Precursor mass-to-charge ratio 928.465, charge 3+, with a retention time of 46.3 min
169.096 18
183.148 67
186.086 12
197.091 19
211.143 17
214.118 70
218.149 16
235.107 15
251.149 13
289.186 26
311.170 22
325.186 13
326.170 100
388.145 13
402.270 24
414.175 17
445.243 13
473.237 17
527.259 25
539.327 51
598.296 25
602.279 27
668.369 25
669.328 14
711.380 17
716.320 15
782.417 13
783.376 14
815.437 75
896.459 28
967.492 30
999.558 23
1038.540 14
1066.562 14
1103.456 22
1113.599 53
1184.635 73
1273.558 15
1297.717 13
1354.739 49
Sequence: VNPIDFENSEGNLGIANAIFEHLAAK (prob. 0.99)
PTMs: none
Formula: C124H191N33O40
Cleavages seen: 13 of 25
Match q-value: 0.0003
Source protein: Adenylosuccinate lyase (Fjoh_5015, A5F9V7)
Organism: Flavobacterium johnsoniae
Precursor neutral mass: 2782.373 Da
Order taken from the database: V1-N2, I4-L13, A18-I19, A25-K26
Explained peaks:
int PI-CO 183.148
int AN 186.086
b2-NH3 197.091
int PI 211.143
b2 214.118
y2 218.149
int HL 251.149
y3 289.186
b3 311.170
int NPI 325.186
int PID 326.170
int NSEG 388.145
y4 402.270
int FEH 414.175
int PIDF 473.237
int IFEH 527.259
y5 539.327
int PIDFE 602.279
y6 668.369
int PIDFEN 716.320
y7 815.437
y9 999.558
y10 1113.599
y11 1184.635
y12 1297.717
y13 1354.739

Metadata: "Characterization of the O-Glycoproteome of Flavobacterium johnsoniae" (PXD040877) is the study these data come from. The sample originates from Flavobacterium johnsoniae UW101. Sample details: strain: UW101; material: soluble fraction; extract: SDS-PAGE gel bands, trypsin digest. Digestion: trypsin. The experiment used Orbitrap Fusion Lumos as its mass spectrometer.